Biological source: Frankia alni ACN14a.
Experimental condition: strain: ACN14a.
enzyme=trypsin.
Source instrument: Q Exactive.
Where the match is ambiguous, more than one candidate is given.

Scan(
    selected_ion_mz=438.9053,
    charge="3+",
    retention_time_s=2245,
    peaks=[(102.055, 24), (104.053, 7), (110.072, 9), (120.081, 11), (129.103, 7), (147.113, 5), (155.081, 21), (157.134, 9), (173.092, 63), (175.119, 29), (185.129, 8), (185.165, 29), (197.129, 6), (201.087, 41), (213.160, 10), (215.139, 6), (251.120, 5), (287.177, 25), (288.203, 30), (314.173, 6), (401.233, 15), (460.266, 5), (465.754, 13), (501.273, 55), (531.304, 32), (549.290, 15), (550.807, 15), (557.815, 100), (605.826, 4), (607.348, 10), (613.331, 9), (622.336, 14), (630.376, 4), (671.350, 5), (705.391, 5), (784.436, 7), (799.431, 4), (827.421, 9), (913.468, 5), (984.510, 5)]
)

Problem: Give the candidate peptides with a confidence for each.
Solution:
1) AELAELDRELR - 99%

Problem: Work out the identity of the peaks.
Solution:
E immonium: 102.055
int LA-CO: 157.134
a2+: 173.092
y1+: 175.119
int LA: 185.129
b2+: 201.087
y4++: 287.177
y2+: 288.203
b3+: 314.173
y6++: 401.233
y7++: 465.754
y8++: 501.273
y9++: 557.815
y10-H2O++: 613.331
y10++: 622.336
y5-NH3+: 671.350
y6-NH3+: 784.436
y7-NH3+: 913.468
y8-NH3+: 984.510

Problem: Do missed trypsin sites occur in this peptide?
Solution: The chain stayed uncut after R8, which makes 1.